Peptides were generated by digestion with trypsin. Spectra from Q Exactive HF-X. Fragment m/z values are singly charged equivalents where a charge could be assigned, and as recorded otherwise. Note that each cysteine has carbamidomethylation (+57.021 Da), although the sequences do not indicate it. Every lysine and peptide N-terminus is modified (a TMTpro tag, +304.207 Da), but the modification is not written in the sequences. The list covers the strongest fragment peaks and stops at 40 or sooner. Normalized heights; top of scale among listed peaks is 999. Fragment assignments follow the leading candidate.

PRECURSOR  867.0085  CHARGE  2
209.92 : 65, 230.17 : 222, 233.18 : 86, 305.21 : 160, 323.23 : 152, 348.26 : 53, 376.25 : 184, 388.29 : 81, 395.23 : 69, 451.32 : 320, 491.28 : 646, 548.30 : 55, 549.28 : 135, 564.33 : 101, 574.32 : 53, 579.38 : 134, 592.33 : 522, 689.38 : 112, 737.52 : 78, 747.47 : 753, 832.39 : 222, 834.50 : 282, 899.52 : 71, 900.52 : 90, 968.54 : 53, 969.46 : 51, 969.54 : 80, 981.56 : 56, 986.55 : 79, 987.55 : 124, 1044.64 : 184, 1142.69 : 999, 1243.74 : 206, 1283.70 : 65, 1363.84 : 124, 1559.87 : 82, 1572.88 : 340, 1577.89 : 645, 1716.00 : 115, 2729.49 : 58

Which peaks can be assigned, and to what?
y1 = 451.32, y2 = 579.38, y4 = 747.47, y5 = 834.50, y7 = 1044.64, b1 = 376.25, b2 = 491.28, b3 = 592.33, b4 = 689.38, b6 = 899.52, b7 = 986.55, b3-H2O = 574.32, b7-H2O = 968.54, a1 = 348.26, a3 = 564.33, int(PPLS) = 395.23, intact tag = 305.21

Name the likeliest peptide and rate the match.
ADTPPLSPAQK, very high

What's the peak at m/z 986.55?
The peak at m/z 986.55 comes from b7, that is, the first 7 residues (ADTPPLS), charge 1+.

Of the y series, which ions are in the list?
y1, y2, y4, y5 and y7.